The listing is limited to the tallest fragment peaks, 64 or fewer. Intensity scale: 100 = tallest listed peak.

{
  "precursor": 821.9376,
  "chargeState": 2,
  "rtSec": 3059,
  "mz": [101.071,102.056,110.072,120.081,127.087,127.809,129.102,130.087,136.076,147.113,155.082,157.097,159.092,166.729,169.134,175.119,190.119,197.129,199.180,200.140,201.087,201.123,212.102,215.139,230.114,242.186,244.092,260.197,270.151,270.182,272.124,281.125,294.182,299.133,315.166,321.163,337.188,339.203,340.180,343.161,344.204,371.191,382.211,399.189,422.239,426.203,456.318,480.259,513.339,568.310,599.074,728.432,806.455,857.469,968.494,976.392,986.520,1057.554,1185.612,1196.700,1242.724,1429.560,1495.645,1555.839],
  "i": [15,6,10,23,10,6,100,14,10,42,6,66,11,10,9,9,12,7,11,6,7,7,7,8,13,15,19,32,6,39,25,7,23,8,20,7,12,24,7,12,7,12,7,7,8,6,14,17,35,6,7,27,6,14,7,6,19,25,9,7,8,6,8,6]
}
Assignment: [Carbamyl]-LLSTQAEESQGPVLK 0.99
Formula: C70H119N19O26
Explained intensity: 60%
From protein: Pro-interleukin-16 (IL16, Q14005)
Location: 944-958
Residues whose order the peaks leave open: S3-T4, S9-Q10, P12-V13
Assignments:
147.113 y1
260.197 y2
456.318 y4
513.339 y5
728.432 y7
857.469 y8
986.520 y9
1057.554 y10
1185.612 y11
157.097 b1
270.182 b2
130.087 y1-17
339.203 b3-18
568.310 b5-18
129.102 a1
242.186 a2
127.087 internal GP-28
155.082 internal GP
169.134 internal PV-28
197.129 internal PV
201.087 internal AE
201.123 internal LS
212.102 internal TQ-18
230.114 internal TQ
382.211 internal QGPV
101.071 imm(Q)
102.056 imm(E)

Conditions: Organism: Homo sapiens. For digestion, trypsin was used. Peptides were fragmented with HCD.